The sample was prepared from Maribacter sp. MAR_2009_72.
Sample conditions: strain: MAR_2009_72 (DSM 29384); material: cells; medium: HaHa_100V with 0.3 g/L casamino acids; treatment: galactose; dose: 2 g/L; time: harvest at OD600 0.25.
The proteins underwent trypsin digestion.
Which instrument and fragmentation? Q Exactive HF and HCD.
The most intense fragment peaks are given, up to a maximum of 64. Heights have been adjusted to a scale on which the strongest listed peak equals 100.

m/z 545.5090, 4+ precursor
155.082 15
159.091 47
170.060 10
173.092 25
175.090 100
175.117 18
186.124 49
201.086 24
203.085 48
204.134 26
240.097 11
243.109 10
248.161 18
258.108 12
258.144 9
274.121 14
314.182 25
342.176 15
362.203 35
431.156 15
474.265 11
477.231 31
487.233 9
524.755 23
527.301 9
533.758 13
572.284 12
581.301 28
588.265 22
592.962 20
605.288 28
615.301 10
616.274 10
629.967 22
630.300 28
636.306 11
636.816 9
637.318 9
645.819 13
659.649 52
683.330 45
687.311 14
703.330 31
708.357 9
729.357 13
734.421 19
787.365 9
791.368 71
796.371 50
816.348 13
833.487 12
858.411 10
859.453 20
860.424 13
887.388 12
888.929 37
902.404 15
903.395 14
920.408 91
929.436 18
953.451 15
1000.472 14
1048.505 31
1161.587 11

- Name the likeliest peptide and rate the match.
  MAAEGKWDELKEWQDNTK (confidence 99%)

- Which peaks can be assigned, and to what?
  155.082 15 unknown
159.091 47 imm W
170.060 10 unknown
173.092 25 y3-17(2+)
175.090 100 a2
175.117 18 unknown
186.124 49 GK internal
201.086 24 AE internal
203.085 48 b2
204.134 26 unknown
240.097 11 AEG-18 internal
243.109 10 unknown
248.161 18 y2
258.108 12 AEG internal
258.144 9 KE internal
274.121 14 b3
314.182 25 unknown
342.176 15 unknown
362.203 35 y3
431.156 15 WDE internal
474.265 11 unknown
477.231 31 y4
487.233 9 GKWD internal
524.755 23 y8(2+)
527.301 9 unknown
533.758 13 unknown
572.284 12 KEWQ internal
581.301 28 y9(2+)
588.265 22 y5-17
592.962 20 y14(3+)
605.288 28 y5
615.301 10 unknown
616.274 10 unknown
629.967 22 unknown
630.300 28 b11(2+)
636.306 11 unknown
636.816 9 y10-18(2+)
637.318 9 y10-18(2+) M+1
645.819 13 y10(2+)
659.649 52 y16(3+)
683.330 45 y17(3+)
687.311 14 unknown
703.330 31 y11(2+)
708.357 9 unknown
729.357 13 unknown
734.421 19 unknown
787.365 9 y12-18(2+)
791.368 71 y6
796.371 50 y12(2+)
816.348 13 unknown
833.487 12 unknown
858.411 10 unknown
859.453 20 unknown
860.424 13 y13(2+)
887.388 12 unknown
888.929 37 y14(2+)
902.404 15 y7-18
903.395 14 unknown
920.408 91 y7
929.436 18 unknown
953.451 15 y15(2+)
1000.472 14 unknown
1048.505 31 y8
1161.587 11 y9

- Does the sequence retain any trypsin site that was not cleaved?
  n = 2; after K6 and K11.

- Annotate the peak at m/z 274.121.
  The peak at m/z 274.121 is the ion b3, which here means the first 3 residues (MAA), charge 1+.

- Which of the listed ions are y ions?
  y2, y3, y4, y5, y6, y7, y8, y9, y10, y11, y12, y13, y14, y15, y16 and y17.

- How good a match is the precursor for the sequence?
  The calculated m/z comes out at 545.5086, for an error of +0.8 ppm.